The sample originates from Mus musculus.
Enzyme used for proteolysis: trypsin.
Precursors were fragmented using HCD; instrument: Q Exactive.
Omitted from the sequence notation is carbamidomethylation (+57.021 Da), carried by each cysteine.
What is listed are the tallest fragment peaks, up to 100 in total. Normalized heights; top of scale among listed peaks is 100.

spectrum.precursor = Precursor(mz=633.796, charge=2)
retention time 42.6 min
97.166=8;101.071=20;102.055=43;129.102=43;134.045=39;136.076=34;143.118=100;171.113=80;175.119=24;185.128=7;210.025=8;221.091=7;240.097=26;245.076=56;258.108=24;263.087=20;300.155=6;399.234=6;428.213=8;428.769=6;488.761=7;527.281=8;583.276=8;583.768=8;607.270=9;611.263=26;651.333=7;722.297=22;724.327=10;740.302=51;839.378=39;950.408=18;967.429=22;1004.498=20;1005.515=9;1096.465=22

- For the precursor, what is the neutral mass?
  With 1.00728 as the proton mass, (m/z − 1.00728) × 2 = 1265.577 Da.

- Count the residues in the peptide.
  Number of residues: 11.

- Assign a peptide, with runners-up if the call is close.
  GLEQVEKGYED (firm, 99%)

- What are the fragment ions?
  134.045 y1 | 263.087 y2 | 611.263 y5 | 740.302 y6 | 839.378 y7 | 967.429 y8 | 1096.465 y9 | 171.113 b2 | 300.155 b3 | 428.213 b4 | 527.281 b5 | 1004.498 b9 | 245.076 y2-H2O | 722.297 y6-H2O | 950.408 y8-NH3 | 143.118 a2 | 221.091 int GY | 240.097 int EQ-H2O | 258.108 int EQ | 101.071 Q immonium | 102.055 E immonium | 136.076 Y immonium

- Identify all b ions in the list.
  b2, b3, b4, b5 and b9.